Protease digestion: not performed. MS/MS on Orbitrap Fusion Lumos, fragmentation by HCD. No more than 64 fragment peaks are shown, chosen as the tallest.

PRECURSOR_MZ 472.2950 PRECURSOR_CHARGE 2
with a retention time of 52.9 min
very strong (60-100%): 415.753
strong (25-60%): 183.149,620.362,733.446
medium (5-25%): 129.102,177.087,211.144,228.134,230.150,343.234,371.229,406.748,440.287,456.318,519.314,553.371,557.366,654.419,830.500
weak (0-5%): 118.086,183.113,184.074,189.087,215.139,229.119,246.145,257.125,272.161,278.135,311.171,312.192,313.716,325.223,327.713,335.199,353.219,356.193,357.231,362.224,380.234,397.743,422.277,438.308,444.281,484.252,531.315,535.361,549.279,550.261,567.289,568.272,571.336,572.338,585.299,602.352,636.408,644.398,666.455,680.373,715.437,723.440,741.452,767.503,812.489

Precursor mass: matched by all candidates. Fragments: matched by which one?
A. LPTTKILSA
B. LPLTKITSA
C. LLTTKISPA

Answer: B, LPLTKITSA. b and y ions matched: 9 for A, 11 for B and 3 for C.

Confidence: 99%
Annotation: 177.087 is y2 | 183.149 is a2 | 189.087 is TS internal | 211.144 is b2 | 215.139 is LT internal | 230.150 is TK internal | 278.135 is y3 | 312.192 is PLT internal | 325.223 is LTK-H2O internal | 343.234 is LTK internal | 406.748 is y8-H2O²⁺ | 415.753 is y8²⁺ | 440.287 is PLTK internal | 444.281 is TKIT internal | 456.318 is LTKI internal | 519.314 is y5 | 535.361 is b5-H2O | 553.371 is b5 | 602.352 is y6-H2O | 620.362 is y6 | 654.419 is PLTKIT internal | 666.455 is b6 | 715.437 is y7-H2O | 733.446 is y7 | 767.503 is b7 | 812.489 is y8-H2O | 830.500 is y8